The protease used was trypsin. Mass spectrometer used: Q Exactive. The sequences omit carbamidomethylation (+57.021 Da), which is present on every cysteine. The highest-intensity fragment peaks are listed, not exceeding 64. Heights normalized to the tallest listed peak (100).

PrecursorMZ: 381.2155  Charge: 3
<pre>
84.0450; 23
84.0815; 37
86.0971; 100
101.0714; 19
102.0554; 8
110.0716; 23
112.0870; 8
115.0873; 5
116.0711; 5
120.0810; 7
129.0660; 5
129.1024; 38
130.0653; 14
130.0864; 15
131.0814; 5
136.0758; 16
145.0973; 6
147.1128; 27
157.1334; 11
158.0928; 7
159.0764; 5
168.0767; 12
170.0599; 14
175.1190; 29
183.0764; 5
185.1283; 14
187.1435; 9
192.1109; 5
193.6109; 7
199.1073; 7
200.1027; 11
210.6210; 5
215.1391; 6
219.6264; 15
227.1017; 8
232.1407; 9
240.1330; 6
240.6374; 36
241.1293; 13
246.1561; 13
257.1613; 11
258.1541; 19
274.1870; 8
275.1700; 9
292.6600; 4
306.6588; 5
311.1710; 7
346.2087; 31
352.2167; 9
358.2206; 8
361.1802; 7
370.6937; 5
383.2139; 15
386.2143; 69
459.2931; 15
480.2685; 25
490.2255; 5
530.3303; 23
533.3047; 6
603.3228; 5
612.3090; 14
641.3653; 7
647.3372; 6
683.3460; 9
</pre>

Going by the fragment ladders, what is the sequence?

At charge 3+, a precursor m/z of 381.2155 gives a neutral mass of 1140.625 Da.

With water plus a proton (19.018) as the starting point, the y ladder from the C-terminus reads:
y1 147.1128: +128.0950 = K
y2 275.1700: +128.0572 = Q
y3 346.2087: +71.0387 = A
y4 459.2931: +113.0844 = L/I
y5 530.3303: +71.0372 = A
Subtract the last y ion from the whole peptide (MH+): 611.30 = an unresolved gap

Here is the b series, read from the N-terminus and starting from a proton (1.007):
b2 258.1541: +257.1468 = a gap that may be E + K, or R + T (this step gives no order)
b3 386.2143: +128.0602 = Q
b5 612.3090: +226.0947 = a gap that may be E + P (this step gives no order)
b6 683.3460: +71.0370 = A

Sequence with mass gaps: [257.1468]Q[226.0947]ALAQK. I and L are not distinguished.

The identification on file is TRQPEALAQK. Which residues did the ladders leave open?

257.1468 Da is TR, whose residues add up to 257.149.
226.0947 Da is PE, whose residues add up to 226.095.
The peptide's calculated mass is 1140.625 Da.

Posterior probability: 99%
Fragment ions: imm(E-H2O) at 84.05, imm(K-NH3) at 84.08, imm(L/I) at 86.10, imm(Q) at 101.07, imm(E) at 102.06, imm(R-NH3) at 112.09, y1-H2O at 129.10, y1-NH3 at 130.09, y1 at 147.11, b3(2+) at 193.61, b2-NH3 at 241.13, y2-H2O at 257.16, b2 at 258.15, y2 at 275.17, b5(2+) at 306.66, y3 at 346.21, a3 at 358.22, b3 at 386.21, y4 at 459.29, y5 at 530.33, b5 at 612.31, y6-H2O at 641.37, b6 at 683.35